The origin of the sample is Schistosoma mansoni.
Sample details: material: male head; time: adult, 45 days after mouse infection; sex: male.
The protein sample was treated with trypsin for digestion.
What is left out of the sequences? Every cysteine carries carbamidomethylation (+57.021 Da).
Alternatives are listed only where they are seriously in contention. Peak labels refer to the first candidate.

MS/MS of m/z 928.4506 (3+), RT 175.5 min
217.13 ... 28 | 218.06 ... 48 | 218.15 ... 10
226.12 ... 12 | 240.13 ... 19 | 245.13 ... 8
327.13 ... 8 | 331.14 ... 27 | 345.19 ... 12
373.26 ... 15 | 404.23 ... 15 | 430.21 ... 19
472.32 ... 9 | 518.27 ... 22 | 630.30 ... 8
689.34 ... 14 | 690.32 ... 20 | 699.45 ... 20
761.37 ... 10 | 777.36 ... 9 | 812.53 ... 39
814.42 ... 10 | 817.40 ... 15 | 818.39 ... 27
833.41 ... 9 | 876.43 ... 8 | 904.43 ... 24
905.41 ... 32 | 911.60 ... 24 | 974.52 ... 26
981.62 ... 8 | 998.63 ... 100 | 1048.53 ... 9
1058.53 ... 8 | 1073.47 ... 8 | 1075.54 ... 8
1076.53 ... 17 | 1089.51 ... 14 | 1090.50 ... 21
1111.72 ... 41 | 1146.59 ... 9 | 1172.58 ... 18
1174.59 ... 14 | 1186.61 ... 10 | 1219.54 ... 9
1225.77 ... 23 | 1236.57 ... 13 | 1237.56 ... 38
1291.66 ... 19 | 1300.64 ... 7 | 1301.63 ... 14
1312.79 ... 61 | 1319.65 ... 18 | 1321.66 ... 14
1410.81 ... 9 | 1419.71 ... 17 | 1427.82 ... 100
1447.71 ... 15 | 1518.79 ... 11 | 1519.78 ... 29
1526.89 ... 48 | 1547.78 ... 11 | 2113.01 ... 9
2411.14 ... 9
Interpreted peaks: 905.41: y17++, 974.52: b9, 904.43: y9, 518.27: y4, 430.21: b5, 1076.53: b21++, 404.23: y3, 817.40: y8, 689.34: y6, 1089.51: y11, 1301.63: b12, 1236.57: y12, 226.12: b3, 1547.78: b14, 1186.61: b11, 218.15: y2, 1219.54: y12-NH3, 2411.14: y22, 2113.01: y19, 876.43: b16++
Proposed sequence: AGPFGQLFRPDN[Deamidated]FVFGQSGAGNNWAK [uncertain, 40%]; AGPFGQLFRPDNFVFGQSGAGN[Deamidated]NWAK [outside chance, 20%]; AGPFGQLFRPDNFVFGQ[Deamidated]SGAGNNWAK [outside chance, 10%]
Neutral mass: 2782.330 Da